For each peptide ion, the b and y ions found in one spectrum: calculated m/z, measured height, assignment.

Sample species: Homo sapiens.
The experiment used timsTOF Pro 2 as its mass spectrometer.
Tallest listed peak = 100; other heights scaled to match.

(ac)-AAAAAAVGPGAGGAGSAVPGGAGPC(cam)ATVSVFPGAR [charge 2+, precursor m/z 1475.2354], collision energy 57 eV
{327.166, 19} [b_4], {398.203, 34} [b_5], {400.230, 100} [y_4], {469.241, 51} [b_6], {547.299, 49} [y_5], {568.309, 50} [b_7]
{625.330, 41} [b_8], {646.367, 11} [y_6], {733.399, 65} [y_7], {779.405, 31} [b_10], {850.442, 21} [b_11], {964.485, 35} [b_13]
{1035.522, 28} [b_14], {1164.583, 11} [y_11], {1179.575, 32} [b_16], {1261.636, 31} [y_12], {1349.681, 42} [b_18], {1446.716, 39} [y_15]
{1600.790, 10} [y_17]

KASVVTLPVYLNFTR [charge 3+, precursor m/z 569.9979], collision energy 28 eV
{350.224, 65} [b_7^2+], {386.240, 22} [b_4], {423.235, 22} [y_3], {448.284, 12} [b_9^2+], {485.308, 11} [b_5], {505.277, 72} [y_8^2+]
{537.278, 100} [y_4], {586.356, 50} [b_6], {586.358, 70} [b_11^2+], {650.362, 79} [y_5], {699.440, 85} [b_7], {716.914, 27} [b_13^2+]
{796.493, 21} [b_8], {813.425, 81} [y_6], {895.561, 86} [b_9], {912.494, 35} [y_7], {1009.547, 39} [y_8], {1171.708, 32} [b_11]

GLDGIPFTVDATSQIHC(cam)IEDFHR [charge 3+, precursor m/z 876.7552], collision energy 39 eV
{286.140, 20} [b_3], {312.178, 20} [y_2], {343.161, 49} [b_4], {456.245, 54} [b_5], {459.246, 7} [y_3], {553.298, 3} [b_6]
{574.273, 13} [y_4], {613.790, 18} [y_9^2+], {700.366, 3} [b_7], {703.316, 13} [y_5], {771.860, 9} [y_12^2+], {807.378, 10} [y_13^2+]
{816.400, 14} [y_6], {864.892, 25} [y_14^2+], {914.426, 42} [y_15^2+], {964.950, 20} [y_16^2+], {976.431, 10} [y_7], {1038.484, 31} [y_17^2+]
{1087.010, 100} [y_18^2+], {1113.489, 21} [y_8], {1143.552, 14} [y_19^2+], {1226.573, 15} [y_9], {1227.573, 15} [b_22^2+], {1229.576, 12} [y_21^2+]
{1354.632, 3} [y_10], {1441.664, 12} [y_11], {1542.712, 5} [y_12]

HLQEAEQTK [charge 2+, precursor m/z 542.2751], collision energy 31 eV
{248.160, 34} [y_2], {376.219, 11} [y_3], {379.209, 57} [b_3], {505.262, 14} [y_4], {508.251, 21} [b_4], {576.299, 11} [y_5]
{579.289, 13} [b_5], {705.341, 10} [y_6], {708.331, 100} [b_6], {833.400, 69} [y_7], {836.390, 24} [b_7], {946.484, 24} [y_8]

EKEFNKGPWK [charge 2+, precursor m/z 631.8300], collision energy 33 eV
{258.145, 46} [b_2], {333.192, 32} [y_2], {387.187, 13} [b_3], {430.245, 45} [y_3], {487.266, 80} [y_4], {615.361, 100} [y_5]
{729.404, 41} [y_6], {776.394, 19} [b_6], {876.473, 33} [y_7], {1005.515, 33} [y_8], {1116.547, 25} [b_9]

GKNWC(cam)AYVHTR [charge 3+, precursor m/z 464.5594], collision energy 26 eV
{256.651, 37} [y_4^2+], {276.167, 33} [y_2], {300.167, 22} [b_3], {338.182, 31} [y_5^2+], {413.226, 100} [y_3], {453.716, 30} [y_7^2+]
{490.226, 7} [b_8^2+], {512.294, 51} [y_4], {546.756, 6} [y_8^2+], {646.277, 19} [b_5], {675.357, 61} [y_5], {717.314, 7} [b_6]
{746.394, 33} [y_6], {906.425, 17} [y_7], {1092.504, 6} [y_8]

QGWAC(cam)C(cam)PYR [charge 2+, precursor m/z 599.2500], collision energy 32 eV
{372.167, 100} [b_3], {435.235, 30} [y_3], {443.204, 46} [b_4], {595.266, 97} [y_4], {755.296, 44} [y_5], {826.333, 77} [y_6]
{1012.413, 41} [y_7], {1069.434, 33} [y_8]

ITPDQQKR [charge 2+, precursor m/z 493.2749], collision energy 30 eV
{303.214, 73} [y_2], {559.331, 59} [y_4], {674.358, 62} [y_5], {771.411, 100} [y_6], {872.458, 48} [y_7]

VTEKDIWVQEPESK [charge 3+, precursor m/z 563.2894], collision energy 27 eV
{330.166, 45} [b_3], {408.709, 31} [y_7^2+], {458.261, 40} [b_4], {460.240, 100} [y_4], {486.263, 29} [b_8^2+], {573.288, 39} [b_5]
{589.283, 31} [y_5], {679.851, 54} [y_11^2+], {686.372, 47} [b_6], {717.341, 44} [y_6], {727.862, 31} [b_12^2+], {816.410, 51} [y_7]
{872.451, 23} [b_7], {971.520, 59} [b_8], {1002.489, 21} [y_8], {1230.600, 40} [y_10], {1358.695, 23} [y_11]

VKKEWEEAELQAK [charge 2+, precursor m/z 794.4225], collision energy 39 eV
{228.171, 100} [b_2], {346.208, 25} [y_3], {356.266, 6} [b_3], {459.293, 6} [y_4], {485.308, 28} [b_4], {588.335, 16} [y_5]
{659.372, 40} [y_6], {671.388, 31} [b_5], {788.415, 39} [y_7], {800.430, 33} [b_6], {917.457, 32} [y_8], {929.473, 7} [b_7]
{1000.510, 38} [b_8], {1103.537, 40} [y_9], {1129.552, 6} [b_9], {1232.579, 35} [y_10], {1242.636, 7} [b_10], {1360.674, 31} [y_11]
{1370.695, 25} [b_11], {1441.732, 14} [b_12]

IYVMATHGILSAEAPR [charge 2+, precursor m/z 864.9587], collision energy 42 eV
{272.172, 42} [y_2], {277.155, 27} [b_2], {343.209, 41} [y_3], {376.223, 71} [b_3], {507.264, 38} [b_4], {543.289, 100} [y_5]
{578.301, 30} [b_5], {630.321, 91} [y_6], {679.348, 25} [b_6], {743.405, 49} [y_7], {816.407, 51} [b_7], {856.489, 55} [y_8]
{873.429, 23} [b_8], {913.510, 27} [y_9], {986.513, 11} [b_9], {1050.569, 30} [y_10], {1151.617, 45} [y_11], {1222.654, 63} [y_12]
{1353.694, 12} [y_13], {1386.709, 23} [b_13], {1452.763, 45} [y_14], {1615.826, 12} [y_15]